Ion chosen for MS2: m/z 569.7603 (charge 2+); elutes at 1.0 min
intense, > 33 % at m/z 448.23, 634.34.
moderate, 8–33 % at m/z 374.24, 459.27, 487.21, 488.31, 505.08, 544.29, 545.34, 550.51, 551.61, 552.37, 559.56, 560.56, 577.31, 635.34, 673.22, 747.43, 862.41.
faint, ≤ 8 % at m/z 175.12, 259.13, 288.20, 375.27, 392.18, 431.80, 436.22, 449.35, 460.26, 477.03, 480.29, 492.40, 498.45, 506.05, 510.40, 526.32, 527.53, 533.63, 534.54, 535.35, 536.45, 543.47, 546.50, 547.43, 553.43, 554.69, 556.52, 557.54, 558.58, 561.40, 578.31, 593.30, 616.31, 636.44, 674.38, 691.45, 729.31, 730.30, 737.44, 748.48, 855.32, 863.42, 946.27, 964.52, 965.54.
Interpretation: EFDLGEC(+57.02)LR
Est. probability: 99%
Mods: carbamidomethylation on C7 | Molecular formula: C48H75N13O17S | Error: -5.6 ppm | Bond coverage: 7 of 8 | Observed mass: 1137.506 Da | Residues the ladder does not order: E1-F2
Ions assigned:
m/z 175.12: y1 +R
m/z 288.20: y2 +L
m/z 448.23: y3 +C(+57.02)
m/z 577.31: y4 +E
m/z 634.34: y5 +G
m/z 747.43: y6 +L
m/z 862.41: y7 +D
m/z 392.18: b3 +EFD
m/z 691.45: b6 +LGE
m/z 964.52: b8 +C(+57.02)L
m/z 616.31: y5-H2O
m/z 729.31: y6-H2O
m/z 259.13: b2-H2O
m/z 487.21: b4-H2O
m/z 544.29: b5-H2O
m/z 673.22: b6-H2O
m/z 374.24: b3-H2O or y6^2
m/z 505.08: y8^2 or b4
m/z 449.35: y3 iso1
m/z 488.31: b4-H2O iso1
m/z 578.31: y4 iso1
m/z 635.34: y5 iso1
m/z 674.38: b6-H2O iso1
m/z 748.48: y6 iso1
m/z 863.42: y7 iso1

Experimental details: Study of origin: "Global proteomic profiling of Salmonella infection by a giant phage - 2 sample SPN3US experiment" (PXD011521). The study profiles the proteome of Salmonella enterica serovar Typhimurium cells infected with the giant phage SPN3US. It compares them with an uninfected culture at 20 minutes post infection. Each sample's gel lane was cut into six slices that were analysed separately. Enzyme used for proteolysis: trypsin. Instrument for these spectra: LTQ Orbitrap Velos. Fragment tolerance: 0.5 m/z.